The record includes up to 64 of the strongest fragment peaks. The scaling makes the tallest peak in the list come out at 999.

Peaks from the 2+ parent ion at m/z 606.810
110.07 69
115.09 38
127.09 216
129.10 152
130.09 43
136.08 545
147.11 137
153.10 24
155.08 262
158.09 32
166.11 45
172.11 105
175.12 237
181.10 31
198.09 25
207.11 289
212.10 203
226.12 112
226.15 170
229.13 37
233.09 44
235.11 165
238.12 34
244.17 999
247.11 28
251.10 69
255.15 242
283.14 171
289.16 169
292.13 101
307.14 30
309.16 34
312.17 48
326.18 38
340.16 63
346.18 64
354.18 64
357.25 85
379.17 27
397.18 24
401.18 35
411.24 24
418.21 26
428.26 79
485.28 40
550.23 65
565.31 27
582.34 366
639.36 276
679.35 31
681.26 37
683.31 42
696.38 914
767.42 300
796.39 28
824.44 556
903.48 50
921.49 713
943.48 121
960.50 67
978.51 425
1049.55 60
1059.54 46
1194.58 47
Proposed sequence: YAGPGAGGPGPGVR
Estimated probability: 0.99
Mods: none
Theoretical neutral mass: 1211.6047 Da
Explained intensity: 64%
Bond coverage: 11 of 13
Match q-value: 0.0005
Neutral mass: 1211.605 Da
Stretches of unproven order: P11-V13
Marked peaks: internal GP-CO (127.09), imm. Y (136.08), internal GP (155.08), y1-NH3 (158.09), y1 (175.12), a2 (207.11), internal GPG (212.10), internal AGP (226.12), b2 (235.11), internal AGPG (283.14), b3 (292.13), internal GPGP (309.16), internal PGAGG (340.16), y4 (428.26), y5 (485.28), y6-NH3 (565.31), y6 (582.34), y7 (639.36), y8-NH3 (679.35), y8 (696.38), y9 (767.42), y10 (824.44), y11 (921.49), y12 (978.51), y13 (1049.55)

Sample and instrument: Species listed for the study: Spodoptera frugiperda and Trichoplusia ni. Recorded for this sample: strain: Sf21; material: cells; extract: tryptic peptides, high pH reversed-phase prefractionated; method: MaxQuant Andromeda peak list, HCD FTMS. Proteolytic enzyme: trypsin. These are deconvoluted peaks, so an ion of higher charge, the precursor included, can appear at its 1+ m/z.